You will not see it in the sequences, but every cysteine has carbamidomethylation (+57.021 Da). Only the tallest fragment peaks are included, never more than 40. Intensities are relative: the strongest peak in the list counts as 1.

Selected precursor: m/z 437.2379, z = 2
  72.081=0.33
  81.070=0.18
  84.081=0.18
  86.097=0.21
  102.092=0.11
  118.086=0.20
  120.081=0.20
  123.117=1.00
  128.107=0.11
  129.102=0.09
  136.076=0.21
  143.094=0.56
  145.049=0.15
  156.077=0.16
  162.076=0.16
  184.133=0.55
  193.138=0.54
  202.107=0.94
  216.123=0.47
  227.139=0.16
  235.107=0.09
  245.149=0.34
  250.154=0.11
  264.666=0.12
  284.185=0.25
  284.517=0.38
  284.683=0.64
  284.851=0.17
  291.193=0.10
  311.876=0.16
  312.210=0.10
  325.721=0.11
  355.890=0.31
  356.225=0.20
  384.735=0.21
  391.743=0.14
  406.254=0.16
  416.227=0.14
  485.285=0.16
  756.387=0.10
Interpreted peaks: no ion series assigned
Possible identities: unassigned
Measured neutral mass: 872.461 Da

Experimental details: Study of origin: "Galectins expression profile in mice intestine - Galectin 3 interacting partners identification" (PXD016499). Species sampled: Mus musculus. Sample details: strain: C57BL/6; material: jejunum enterocytes. Peptides were produced with trypsin as the protease. Fragmented by HCD.